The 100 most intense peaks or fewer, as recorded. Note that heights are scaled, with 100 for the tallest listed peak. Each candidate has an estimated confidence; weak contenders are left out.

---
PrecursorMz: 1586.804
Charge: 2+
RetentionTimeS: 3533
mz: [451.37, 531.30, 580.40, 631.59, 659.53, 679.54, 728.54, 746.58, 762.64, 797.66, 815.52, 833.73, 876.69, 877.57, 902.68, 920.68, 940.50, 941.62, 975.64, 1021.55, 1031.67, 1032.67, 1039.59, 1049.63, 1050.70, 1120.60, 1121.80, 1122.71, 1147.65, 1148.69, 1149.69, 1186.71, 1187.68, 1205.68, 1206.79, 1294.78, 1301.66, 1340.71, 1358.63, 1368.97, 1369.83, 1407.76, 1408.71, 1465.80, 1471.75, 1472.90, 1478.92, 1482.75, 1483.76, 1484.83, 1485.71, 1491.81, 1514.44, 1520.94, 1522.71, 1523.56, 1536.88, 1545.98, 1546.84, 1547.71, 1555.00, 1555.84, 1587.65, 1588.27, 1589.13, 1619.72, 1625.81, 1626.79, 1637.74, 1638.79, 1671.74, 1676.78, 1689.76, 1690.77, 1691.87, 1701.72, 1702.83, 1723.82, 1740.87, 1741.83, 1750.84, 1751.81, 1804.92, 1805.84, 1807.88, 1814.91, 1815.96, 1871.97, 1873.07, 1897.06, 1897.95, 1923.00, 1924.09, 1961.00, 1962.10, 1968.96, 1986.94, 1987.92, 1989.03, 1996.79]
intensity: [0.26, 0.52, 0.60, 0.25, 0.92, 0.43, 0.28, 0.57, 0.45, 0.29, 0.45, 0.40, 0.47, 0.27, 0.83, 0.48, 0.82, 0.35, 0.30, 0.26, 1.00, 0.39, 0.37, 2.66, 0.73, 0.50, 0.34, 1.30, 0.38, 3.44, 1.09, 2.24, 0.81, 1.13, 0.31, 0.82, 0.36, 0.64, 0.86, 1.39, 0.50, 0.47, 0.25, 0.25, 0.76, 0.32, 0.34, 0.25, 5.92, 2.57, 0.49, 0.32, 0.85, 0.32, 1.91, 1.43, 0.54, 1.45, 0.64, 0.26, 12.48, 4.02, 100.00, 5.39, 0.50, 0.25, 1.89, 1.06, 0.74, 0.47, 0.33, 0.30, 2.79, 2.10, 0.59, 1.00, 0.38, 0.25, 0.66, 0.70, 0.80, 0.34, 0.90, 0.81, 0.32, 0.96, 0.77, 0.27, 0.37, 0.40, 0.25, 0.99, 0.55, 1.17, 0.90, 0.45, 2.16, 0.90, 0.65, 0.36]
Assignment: (+304.21)-ILQSSSEVGYDAM(+15.99)LGDFVNM(+15.99)VEK(+304.21) (high, 99%)
Modifications: an iTRAQ 8-plex tag on the N-terminus, oxidation on M13, oxidation on M20 and an iTRAQ 8-plex tag on K23
Formula: C124[13C]14H222N32[15N]2O46S2
Intensity explained: 31%
Cleavages seen: 19 of 22
Order not shown by the fragments: I1-L2, N19-M20
Ion assignments: 1555.00 b12, 1483.76 b11, 1555.84 b12 iso1, 1148.69 b8, 1689.76 y12, 1049.63 b7, 1484.83 b11 iso1, 1186.71 y7, 1986.94 b16, 1690.77 y12 iso1, 1205.68 b9, 1149.69 b8 iso1, 1031.67 b7-H2O, 1701.72 b13, 1814.91 b14, 659.53 b3, 1804.92 y13, 1987.92 b16 iso1, 1358.63 y9, 940.50 y5, 1805.84 y13 iso1, 1815.96 b14 iso1, 1471.75 y10, 1050.70 b7 iso1, 580.40 y2, 746.58 b4, 1536.88 b12-H2O, 531.30 b2, 1120.60 a8, 920.68 b6, 1968.96 b16-H2O, 815.52 b5-H2O, 679.54 y3, 1702.83 b13 iso1, 1039.59 y6, 1873.07 b15 iso1, 1301.66 y8, 941.62 y5 iso1, 1472.90 y10 iso1, 1206.79 b9 iso1, 728.54 b4-H2O, 1871.97 b15, 451.37 y1, 631.59 a3, 1465.80 b11-H2O

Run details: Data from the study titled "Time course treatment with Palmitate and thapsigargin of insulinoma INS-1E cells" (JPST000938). The biological source of the sample is Rattus rattus. Recorded for this sample: material: INS-1E insulinoma cells; strain: INS-1E. The digestion used trypsin. These are CID spectra acquired on LTQ Orbitrap Velos. The fragment scans are low resolution (about ±0.5 m/z).